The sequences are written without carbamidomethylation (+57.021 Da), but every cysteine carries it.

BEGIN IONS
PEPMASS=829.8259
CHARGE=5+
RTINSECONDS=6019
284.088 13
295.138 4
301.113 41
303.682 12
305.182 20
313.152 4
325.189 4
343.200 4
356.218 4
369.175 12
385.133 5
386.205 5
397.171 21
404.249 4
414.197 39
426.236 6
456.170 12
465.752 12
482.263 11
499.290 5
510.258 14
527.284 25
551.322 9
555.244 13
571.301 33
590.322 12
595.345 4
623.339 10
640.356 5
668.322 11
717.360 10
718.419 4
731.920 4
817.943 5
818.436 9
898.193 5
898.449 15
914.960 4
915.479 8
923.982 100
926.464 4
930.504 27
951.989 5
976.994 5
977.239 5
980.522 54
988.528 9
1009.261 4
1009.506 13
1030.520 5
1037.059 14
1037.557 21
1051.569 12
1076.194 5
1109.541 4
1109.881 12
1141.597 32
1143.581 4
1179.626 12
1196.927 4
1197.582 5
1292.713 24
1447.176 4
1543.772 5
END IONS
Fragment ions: 590.322 is y6, 718.419 is y7 +K, 930.504 is y9 +PD, 465.752 is y9^2, 1141.597 is y11 +PN, 571.301 is y11^2, 915.479 is y26^3, 1109.541 is y31^3, 1196.927 is y33^3 +YV, 343.200 is b4, 1009.506 is b19^2, 325.189 is b4-H2O, 426.236 is b5-H2O, 1109.881 is y31^3 iso1
Possible peptides:
* IGATTIYVTHDQTEAMTLADRIVIMSATPNPDKTGSIGR (60%)
Measured neutral mass: 4144.093 Da
Likely also present: GNELIIPDGDAVIQSGDKIFVTGK, 3+, precursor 829.45. Ions: 301.113 is b3, 305.182 is y3, 404.249 is y4, 414.197 is b4, 527.284 is b5, 551.322 is y5, 1292.713 is y12

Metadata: Sample: Streptococcus mutans serotype C. The protease used was trypsin. Instrument of acquisition: Q Exactive HF.